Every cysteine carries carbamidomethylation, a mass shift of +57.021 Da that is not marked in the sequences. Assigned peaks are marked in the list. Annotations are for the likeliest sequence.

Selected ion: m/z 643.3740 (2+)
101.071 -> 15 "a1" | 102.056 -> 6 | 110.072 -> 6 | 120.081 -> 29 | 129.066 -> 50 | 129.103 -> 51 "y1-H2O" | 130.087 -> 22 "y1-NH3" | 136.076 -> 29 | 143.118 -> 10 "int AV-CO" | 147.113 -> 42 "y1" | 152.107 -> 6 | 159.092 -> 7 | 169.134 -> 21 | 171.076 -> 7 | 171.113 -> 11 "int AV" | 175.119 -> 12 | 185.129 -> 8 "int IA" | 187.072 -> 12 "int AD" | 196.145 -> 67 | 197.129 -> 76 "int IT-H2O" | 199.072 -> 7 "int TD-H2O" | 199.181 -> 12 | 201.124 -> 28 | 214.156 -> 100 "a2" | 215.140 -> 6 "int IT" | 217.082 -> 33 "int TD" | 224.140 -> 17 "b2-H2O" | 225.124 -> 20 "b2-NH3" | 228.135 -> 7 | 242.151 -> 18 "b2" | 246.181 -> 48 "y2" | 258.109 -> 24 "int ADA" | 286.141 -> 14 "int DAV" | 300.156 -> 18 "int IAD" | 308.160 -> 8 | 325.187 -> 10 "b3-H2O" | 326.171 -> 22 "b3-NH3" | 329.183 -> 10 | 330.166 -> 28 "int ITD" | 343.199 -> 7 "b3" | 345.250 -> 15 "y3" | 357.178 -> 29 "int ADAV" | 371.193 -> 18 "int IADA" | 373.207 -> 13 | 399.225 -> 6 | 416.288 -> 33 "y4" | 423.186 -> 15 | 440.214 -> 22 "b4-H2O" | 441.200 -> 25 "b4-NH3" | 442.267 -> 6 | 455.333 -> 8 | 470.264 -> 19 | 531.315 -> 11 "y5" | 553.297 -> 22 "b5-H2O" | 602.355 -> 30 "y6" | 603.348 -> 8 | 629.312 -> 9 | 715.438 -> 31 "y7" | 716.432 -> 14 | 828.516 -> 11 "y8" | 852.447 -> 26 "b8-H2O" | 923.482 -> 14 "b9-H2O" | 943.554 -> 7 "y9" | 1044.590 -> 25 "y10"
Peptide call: QITDIIADAVVK (near certain)
Chemical formula: C57H100N14O19 | Explained intensity: 70% | Cleavages seen: 10 of 11 | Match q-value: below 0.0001 | Residues whose order the peaks leave open: Q1-I2

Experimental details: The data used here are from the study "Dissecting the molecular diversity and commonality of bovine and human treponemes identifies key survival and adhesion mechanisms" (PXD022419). Sample conditions: material: cell pellet. The sample was digested using trypsin. Instrument used: Q Exactive.